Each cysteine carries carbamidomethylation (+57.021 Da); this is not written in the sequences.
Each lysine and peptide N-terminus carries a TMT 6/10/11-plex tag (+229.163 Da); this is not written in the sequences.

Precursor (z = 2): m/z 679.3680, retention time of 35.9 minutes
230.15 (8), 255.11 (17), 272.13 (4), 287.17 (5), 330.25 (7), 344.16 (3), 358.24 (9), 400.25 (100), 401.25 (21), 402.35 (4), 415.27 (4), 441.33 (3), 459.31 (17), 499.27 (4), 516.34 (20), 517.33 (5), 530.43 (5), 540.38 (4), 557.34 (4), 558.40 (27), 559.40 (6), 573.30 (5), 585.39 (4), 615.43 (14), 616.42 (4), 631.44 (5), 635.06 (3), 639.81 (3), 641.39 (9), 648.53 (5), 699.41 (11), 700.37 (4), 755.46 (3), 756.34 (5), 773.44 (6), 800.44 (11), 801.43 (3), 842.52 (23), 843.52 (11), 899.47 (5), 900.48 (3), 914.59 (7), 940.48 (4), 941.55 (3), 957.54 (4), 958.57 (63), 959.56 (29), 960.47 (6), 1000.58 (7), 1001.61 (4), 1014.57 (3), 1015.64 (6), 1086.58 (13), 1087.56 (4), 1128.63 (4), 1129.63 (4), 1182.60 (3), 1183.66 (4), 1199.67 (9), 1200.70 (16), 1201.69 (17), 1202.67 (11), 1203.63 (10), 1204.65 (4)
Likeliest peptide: GATVTPSDGAPR
Probability correct: 0.99
Modifications: only the fixed ones
Theoretical neutral mass: 1356.7200 Da
Explained intensity: 66%
Bonds covered: 10 of 11
Protein match: CUE domain-containing protein (PECAL_2P15530, A0A8J2WZU8)
Residues whose order the peaks leave open: P6-S7
Explained peaks: y2-NH3 (255.11) | y2 (272.13) | b1 (287.17) | a2 (330.25) | b2 (358.24) | y4 (400.25) | y4 13C (401.25) | b3-H2O (441.33) | b3 (459.31) | a4 (530.43) | b4-H2O (540.38) | b4 (558.40) | b4 13C (559.40) | y6-NH3 (585.39) | a5 (631.44) | b5-H2O (641.39) | y7 (699.41) | y7 13C (700.37) | y8 (800.44) | y8 13C (801.43) | b7 (843.52) | y9 (899.47) | y9 13C (900.48) | b8-H2O (940.48) | b8 (958.57) | b8 13C (959.56) | y10 (1000.58) | y10 13C (1001.61) | b9 (1015.64) | b10 (1086.58) | b10 13C (1087.56) | b11 (1183.66)

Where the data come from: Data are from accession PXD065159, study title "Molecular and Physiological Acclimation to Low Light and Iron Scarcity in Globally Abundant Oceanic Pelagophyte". Material from Pelagomonas calceolata was analysed. Sample details: strain: CCMP1756; material: cells; medium: Aquil synthetic seawater; mixed conditions: iron replete, deplete and resupply at high and low light, day and night, plus pooled reference; fraction: 10. Enzyme used for proteolysis: trypsin. MS/MS on LTQ Orbitrap Velos, fragmentation by CID. Fragment m/z values are accurate only to about 0.5.